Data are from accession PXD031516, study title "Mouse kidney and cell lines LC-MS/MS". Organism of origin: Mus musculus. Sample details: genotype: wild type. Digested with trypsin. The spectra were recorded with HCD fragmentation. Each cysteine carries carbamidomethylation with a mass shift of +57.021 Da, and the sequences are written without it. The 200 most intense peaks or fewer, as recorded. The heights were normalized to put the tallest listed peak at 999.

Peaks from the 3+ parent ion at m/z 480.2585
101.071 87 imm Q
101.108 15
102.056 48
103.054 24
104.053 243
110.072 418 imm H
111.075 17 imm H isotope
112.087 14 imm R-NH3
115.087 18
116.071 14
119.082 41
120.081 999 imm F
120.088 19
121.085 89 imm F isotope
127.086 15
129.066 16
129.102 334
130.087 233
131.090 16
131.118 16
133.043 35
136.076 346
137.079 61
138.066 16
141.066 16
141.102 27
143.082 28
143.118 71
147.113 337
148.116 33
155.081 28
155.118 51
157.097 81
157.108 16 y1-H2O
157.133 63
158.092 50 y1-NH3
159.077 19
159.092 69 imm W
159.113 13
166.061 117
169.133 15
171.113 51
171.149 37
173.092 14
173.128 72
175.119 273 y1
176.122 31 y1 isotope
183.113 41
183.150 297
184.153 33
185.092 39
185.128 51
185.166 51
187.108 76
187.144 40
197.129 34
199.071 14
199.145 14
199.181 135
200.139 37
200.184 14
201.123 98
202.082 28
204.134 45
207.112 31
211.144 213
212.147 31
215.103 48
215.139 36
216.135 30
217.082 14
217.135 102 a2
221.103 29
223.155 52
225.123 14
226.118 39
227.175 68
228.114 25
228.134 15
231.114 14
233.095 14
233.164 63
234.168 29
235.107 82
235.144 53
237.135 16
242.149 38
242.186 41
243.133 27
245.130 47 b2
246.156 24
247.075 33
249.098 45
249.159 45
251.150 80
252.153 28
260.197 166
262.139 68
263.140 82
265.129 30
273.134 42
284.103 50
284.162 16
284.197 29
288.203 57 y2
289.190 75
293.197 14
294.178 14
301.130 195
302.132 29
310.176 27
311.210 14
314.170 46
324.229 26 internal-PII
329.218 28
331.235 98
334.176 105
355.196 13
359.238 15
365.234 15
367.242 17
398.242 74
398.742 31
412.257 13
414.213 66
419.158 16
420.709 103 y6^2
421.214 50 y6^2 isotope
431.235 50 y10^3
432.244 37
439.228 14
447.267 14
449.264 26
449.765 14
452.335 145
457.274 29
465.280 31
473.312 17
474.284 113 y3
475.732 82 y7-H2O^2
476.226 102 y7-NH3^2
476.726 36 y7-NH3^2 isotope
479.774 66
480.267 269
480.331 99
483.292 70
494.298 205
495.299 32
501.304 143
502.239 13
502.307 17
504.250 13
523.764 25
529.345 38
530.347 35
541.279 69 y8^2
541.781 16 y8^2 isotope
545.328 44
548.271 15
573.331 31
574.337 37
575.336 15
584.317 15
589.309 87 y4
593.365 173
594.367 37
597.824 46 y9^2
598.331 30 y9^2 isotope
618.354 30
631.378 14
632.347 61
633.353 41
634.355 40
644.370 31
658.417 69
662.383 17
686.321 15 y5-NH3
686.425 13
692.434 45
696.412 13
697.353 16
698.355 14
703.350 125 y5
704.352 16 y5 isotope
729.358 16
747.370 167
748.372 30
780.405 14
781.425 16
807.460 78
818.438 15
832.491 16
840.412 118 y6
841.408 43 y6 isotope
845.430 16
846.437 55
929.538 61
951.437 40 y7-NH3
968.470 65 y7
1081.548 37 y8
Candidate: FPIIQHNDWLR (99%)
PTMs: none; Precursor error: +1.4 ppm; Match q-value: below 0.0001; Protein match: Transmembrane protein 267 (Tmem267, Q8VDR5); Protein's organism: Mus musculus; Neutral mass: 1437.754 Da; Order not fixed by the main ion series: none